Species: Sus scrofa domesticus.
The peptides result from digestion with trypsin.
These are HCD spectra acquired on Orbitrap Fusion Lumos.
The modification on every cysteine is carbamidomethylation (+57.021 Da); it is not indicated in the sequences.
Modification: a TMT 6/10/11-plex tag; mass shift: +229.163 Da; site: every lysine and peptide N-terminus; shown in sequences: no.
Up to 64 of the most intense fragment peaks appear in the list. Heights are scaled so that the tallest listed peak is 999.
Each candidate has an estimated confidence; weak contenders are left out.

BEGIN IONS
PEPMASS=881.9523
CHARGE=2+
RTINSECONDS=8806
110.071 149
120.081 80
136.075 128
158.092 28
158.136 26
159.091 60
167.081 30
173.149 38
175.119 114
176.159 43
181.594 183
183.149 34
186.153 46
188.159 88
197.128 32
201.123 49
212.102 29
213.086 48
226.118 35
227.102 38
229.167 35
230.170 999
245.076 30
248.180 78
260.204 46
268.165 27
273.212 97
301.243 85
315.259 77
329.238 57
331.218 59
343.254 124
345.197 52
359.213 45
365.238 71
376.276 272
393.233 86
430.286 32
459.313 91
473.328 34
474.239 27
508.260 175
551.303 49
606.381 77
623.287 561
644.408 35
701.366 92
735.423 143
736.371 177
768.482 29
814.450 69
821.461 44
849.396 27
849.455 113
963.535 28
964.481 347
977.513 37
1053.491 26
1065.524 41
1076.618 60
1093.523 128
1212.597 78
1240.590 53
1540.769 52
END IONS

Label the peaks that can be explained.
376.276 y1 +K
393.233 b1 +Y
508.260 b2 +D
623.287 b3 +D
736.371 b4 +L
849.455 b5 +I
964.481 b6 +D
1093.523 b7 +E
1240.590 b8 +F
459.313 y2-CH4SO
606.381 y3-CH4SO
735.423 y4-CH4SO
963.535 y6-CH4SO
1076.618 y7-CH4SO
365.238 a1
821.461 a5
1065.524 a7
1212.597 a8
120.081 imm. F
136.075 imm. Y
230.170 intact tag

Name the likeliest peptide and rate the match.
1. YDDLIDEFM(ox)K | very high

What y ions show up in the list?
y1.